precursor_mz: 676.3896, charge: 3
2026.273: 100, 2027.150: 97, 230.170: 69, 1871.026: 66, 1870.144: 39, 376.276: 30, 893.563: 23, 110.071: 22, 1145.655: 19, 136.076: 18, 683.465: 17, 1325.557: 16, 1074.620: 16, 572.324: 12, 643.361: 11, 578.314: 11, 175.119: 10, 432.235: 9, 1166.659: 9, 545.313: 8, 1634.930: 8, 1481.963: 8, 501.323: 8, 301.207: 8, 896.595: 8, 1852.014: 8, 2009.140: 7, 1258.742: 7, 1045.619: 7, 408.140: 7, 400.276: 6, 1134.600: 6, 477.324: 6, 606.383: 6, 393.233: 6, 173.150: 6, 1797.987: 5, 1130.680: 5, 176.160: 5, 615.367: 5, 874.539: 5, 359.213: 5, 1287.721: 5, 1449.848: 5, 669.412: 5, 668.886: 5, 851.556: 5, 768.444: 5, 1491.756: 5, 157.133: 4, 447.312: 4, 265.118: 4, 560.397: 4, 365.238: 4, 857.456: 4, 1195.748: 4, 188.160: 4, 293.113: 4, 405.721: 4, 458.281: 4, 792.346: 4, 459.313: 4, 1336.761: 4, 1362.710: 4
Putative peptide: (+229.16)-YGQLGLGTDC(+57.02)K(+229.16)K(+229.16) [99%]
Theoretical neutral mass: 2026.1490 Da
Precursor error: -1.0 ppm
Share of listed intensity explained: 35%
Bonds covered: 6 of 11
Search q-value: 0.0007
Protein match: Probable E3 ubiquitin-protein ligase HERC4 (HERC4, Q5GLZ8)
Taxon: Homo sapiens
Precursor neutral mass: 2026.147 Da
Peak labels: 2027.15 is p, 230.17 is tag ion, 376.28 is y1, 893.56 is y3, 136.08 is immonium Y, 578.31 is b3, 1166.66 is y6, 1634.93 is y11, 1134.60 is b9, 393.23 is b1, 1449.85 is y9, 668.89 is y8++, 365.24 is a1, 1336.76 is y8

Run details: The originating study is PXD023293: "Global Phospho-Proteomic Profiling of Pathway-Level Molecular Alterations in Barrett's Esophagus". The sample comes from Homo sapiens. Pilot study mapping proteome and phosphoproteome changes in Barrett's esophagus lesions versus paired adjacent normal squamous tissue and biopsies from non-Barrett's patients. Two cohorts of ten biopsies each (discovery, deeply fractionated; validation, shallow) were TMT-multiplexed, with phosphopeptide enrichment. Experimental condition: material: esophageal biopsy; multiplexed: Barrett's esophagus, paired adjacent normal and non-Barrett's control biopsies. enzyme=trypsin. Instrument: Q Exactive HF-X. Fragment peaks have been charge-reduced to 1+ wherever their charge could be determined.